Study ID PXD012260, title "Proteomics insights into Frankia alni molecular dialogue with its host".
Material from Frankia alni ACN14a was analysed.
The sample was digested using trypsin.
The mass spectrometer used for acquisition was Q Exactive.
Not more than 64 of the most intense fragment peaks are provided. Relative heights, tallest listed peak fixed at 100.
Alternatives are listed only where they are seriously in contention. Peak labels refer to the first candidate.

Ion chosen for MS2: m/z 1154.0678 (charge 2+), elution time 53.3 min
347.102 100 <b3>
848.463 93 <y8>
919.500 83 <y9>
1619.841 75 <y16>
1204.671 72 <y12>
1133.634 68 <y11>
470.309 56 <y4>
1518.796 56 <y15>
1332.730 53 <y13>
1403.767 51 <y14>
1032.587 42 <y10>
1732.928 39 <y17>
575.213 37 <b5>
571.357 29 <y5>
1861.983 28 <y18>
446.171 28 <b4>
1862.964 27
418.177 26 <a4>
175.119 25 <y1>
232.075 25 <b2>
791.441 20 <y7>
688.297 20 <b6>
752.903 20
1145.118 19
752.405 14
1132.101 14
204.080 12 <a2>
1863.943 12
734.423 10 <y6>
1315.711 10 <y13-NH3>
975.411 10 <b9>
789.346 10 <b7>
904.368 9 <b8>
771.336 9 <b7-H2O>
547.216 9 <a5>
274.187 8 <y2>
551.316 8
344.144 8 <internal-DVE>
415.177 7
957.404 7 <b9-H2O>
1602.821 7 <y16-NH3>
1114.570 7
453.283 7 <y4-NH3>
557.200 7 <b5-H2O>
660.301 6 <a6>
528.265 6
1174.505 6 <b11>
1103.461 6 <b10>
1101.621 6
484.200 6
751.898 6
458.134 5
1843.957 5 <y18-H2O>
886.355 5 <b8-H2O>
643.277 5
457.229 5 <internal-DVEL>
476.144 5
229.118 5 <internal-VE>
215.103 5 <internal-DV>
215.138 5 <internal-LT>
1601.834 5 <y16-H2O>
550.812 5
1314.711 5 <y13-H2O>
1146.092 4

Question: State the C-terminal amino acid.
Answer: Residue: arginine (R).

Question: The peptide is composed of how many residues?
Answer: It contains 22 residues.

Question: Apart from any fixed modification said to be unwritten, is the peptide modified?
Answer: Modified: yes (carbamidomethylation on C1).

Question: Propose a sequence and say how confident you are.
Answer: C(+57.02)ADVELTDAQATLAGGYTPVVR
Estimated confidence: 99%

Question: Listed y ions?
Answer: y1, y2, y4, y5, y6, y7, y8, y9, y10, y11, y12, y13, y14, y15, y16, y17 and y18.

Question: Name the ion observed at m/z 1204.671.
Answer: The identity of the m/z 1204.671 peak is y12: the last 12 residues (ATLAGGYTPVVR), charge 1+.

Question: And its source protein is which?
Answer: Oxygenase subunit protein (FRAAL1810, Q0RPR9), residues 257 to 278.